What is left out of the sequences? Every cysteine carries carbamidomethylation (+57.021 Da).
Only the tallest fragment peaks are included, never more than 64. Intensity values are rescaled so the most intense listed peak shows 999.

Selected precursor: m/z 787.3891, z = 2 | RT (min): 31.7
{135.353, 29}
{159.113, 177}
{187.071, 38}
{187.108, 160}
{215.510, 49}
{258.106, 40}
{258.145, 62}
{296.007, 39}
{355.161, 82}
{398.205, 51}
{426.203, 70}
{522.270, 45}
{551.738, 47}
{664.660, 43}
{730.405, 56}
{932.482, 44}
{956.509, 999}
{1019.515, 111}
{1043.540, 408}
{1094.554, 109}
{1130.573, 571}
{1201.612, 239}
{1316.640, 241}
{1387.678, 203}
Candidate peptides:
- SVADASSPEALEEIR | 99%
Formula: C65H108N18O27
Precursor mass error: +0.3 ppm
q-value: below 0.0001
From protein: HhH-GPD superfamily base excision DNA repair protein (FEAC_01130, A0A0D8FY85)
Protein positions: 169-183
Order taken from the database: S1-V2, P8-E9, A10-R15
Interpreted peaks:
| m/z | ion |
|---|---|
| 159.113 | a2 |
| 187.071 | internal AD |
| 187.108 | b2 |
| 258.145 | b3 |
| 355.161 | b4-H2O |
| 426.203 | b5-H2O |
| 522.270 | y9^2 |
| 730.405 | y6 |
| 956.509 | y8 |
| 1043.540 | y9 |
| 1130.573 | y10 |
| 1201.612 | y11 |
| 1316.640 | y12 |
| 1387.678 | y13 |

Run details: Sample source (organism): Ferrimicrobium acidiphilum DSM 19497. Experimental condition: strain: DSM 19497; material: cells. Proteins were digested with trypsin. Precursors were fragmented using HCD; instrument: Orbitrap Fusion.